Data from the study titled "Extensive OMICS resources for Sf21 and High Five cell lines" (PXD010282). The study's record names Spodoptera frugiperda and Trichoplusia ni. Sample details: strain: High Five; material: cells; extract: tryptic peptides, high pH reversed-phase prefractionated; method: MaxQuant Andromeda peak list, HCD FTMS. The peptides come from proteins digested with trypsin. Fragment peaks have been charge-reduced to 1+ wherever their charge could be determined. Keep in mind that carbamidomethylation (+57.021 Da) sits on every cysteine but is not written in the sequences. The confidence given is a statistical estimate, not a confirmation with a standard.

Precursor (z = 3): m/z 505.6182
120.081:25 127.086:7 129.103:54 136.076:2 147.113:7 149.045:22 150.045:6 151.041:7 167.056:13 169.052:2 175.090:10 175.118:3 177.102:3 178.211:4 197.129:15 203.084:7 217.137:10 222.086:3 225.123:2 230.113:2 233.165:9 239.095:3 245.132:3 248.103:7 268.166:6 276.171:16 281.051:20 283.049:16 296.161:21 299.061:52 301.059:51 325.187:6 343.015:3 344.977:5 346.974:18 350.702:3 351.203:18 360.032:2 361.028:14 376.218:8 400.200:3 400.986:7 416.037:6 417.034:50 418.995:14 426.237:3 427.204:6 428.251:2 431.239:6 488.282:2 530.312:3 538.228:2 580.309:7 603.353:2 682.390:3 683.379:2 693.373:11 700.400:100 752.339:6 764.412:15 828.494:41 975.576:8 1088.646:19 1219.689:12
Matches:
#1 [Glu->pyro-Glu]-ELAMLFKPVQTQK [0.75]
#2 anything else [0.25]
Neutral mass: 1513.833 Da
Fragment matches:
120.081 25 imm. F
127.086 7 ?
129.103 54 y1-H2O
136.076 2 ?
147.113 7 y1
149.045 22 ?
150.045 6 ?
151.041 7 ?
167.056 13 ?
169.052 2 ?
175.090 10 ?
175.118 3 ?
177.102 3 ?
178.211 4 ?
197.129 15 a2
203.084 7 ?
217.137 10 ?
222.086 3 ?
225.123 2 b2
230.113 2 ?
233.165 9 ?
239.095 3 ?
245.132 3 ?
248.103 7 ?
268.166 6 a3
276.171 16 ?
281.051 20 ?
283.049 16 ?
296.161 21 b3
299.061 52 ?
301.059 51 ?
325.187 6 int(PVQ)
343.015 3 ?
344.977 5 ?
346.974 18 ?
350.702 3 y6 2+
351.203 18 ?
360.032 2 ?
361.028 14 ?
376.218 8 y3
400.200 3 ?
400.986 7 ?
416.037 6 ?
417.034 50 ?
418.995 14 ?
426.237 3 int(PVQT)
427.204 6 b4
428.251 2 ?
431.239 6 ?
488.282 2 y8 2+
530.312 3 ?
538.228 2 ?
580.309 7 ?
603.353 2 y5
682.390 3 y6-H2O
683.379 2 y6-NH3
693.373 11 ?
700.400 100 y6
752.339 6 ?
764.412 15 ?
828.494 41 y7
975.576 8 ?
1088.646 19 y9
1219.689 12 y10